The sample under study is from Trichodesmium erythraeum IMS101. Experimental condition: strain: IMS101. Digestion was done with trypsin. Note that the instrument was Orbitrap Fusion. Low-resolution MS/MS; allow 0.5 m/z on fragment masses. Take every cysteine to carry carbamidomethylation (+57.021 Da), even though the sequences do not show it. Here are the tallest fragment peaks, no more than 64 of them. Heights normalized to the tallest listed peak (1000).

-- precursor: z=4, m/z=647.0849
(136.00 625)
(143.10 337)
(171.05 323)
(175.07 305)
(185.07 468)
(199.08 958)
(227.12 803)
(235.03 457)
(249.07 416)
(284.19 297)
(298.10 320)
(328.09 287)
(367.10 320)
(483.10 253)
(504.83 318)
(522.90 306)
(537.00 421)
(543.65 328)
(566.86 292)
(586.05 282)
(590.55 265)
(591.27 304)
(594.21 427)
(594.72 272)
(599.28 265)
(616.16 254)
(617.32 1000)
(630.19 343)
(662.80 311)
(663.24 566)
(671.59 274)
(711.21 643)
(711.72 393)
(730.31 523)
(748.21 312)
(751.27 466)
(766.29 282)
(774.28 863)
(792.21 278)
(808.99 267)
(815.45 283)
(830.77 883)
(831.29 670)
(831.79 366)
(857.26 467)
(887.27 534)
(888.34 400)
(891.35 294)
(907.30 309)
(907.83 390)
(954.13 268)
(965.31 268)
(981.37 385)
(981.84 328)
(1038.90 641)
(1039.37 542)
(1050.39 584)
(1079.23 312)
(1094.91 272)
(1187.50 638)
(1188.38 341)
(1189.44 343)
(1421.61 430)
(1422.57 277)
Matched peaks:
immonium Y: 136.00
y1+: 175.07
a2+: 199.08
b2+: 227.12
b3+: 298.10
b14+++: 566.86
y9++: 594.21
y10++: 663.24
y11++: 711.21
y17+++: 730.31
y12-H2O++ or b19+++: 766.29
y6+: 774.28
y13++: 857.26
y7+: 887.27
y14++: 907.83
y15++: 981.37
y16++: 1038.90
y8+: 1050.39
y17++: 1094.91
y9+: 1187.50
y9+ iso1: 1188.38
y11+: 1421.61
y11+ iso1: 1422.57
Possible sequences:
#1 LLAVLDFTYQPHHYINQELDR	99%
Theoretical neutral mass: 2584.3074 Da; Matched intensity: 43%; Protein: Nitroreductase domain-containing protein (Tery_4337, Q10WP5); Protein positions: 363-383; Species: Trichodesmium erythraeum